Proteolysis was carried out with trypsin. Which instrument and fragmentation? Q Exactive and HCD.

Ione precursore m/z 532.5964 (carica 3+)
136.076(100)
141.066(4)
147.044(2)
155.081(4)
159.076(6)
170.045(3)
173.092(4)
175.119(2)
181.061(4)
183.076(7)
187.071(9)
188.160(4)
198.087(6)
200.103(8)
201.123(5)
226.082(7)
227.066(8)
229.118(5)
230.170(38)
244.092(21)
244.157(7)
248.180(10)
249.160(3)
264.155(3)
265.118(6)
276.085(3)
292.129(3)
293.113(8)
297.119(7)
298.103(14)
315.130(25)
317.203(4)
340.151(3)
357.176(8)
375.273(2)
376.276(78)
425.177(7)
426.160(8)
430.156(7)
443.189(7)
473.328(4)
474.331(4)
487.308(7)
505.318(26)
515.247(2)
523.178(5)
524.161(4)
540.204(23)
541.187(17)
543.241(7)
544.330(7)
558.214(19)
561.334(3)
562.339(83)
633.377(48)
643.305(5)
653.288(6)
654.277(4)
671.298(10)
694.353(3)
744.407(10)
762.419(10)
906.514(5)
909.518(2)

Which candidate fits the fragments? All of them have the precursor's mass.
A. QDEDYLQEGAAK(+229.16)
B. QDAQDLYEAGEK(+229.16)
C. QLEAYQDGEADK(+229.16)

Answer B: QDAQDLYEAGEK(+229.16).

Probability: 99%
Ion assignments: [(136.08, "Imm-Y"), (562.34, "y3"), (376.28, "y1"), (633.38, "y4"), (230.17, "cleaved tag"), (505.32, "y2"), (315.13, "b3"), (540.20, "b5-H2O"), (244.09, "b2"), (558.21, "b5"), (541.19, "b5-NH3"), (298.10, "b3-NH3"), (762.42, "y5"), (744.41, "y5-H2O"), (671.30, "b6"), (187.07, "internal DA"), (293.11, "internal YE"), (200.10, "internal AQ"), (357.18, "internal QDL"), (227.07, "b2-NH3"), (426.16, "b4-NH3"), (297.12, "b3-H2O"), (544.33, "y3-H2O"), (430.16, "internal DAQD"), (487.31, "y2-H2O"), (244.16, "y2-H2O(2+)"), (226.08, "b2-H2O"), (443.19, "b4"), (425.18, "b4-H2O"), (265.12, "internal YE-CO"), (653.29, "b6-H2O"), (159.08, "internal DA-CO"), (229.12, "internal DL"), (201.12, "internal DL-CO"), (643.31, "a6"), (654.28, "b6-NH3")]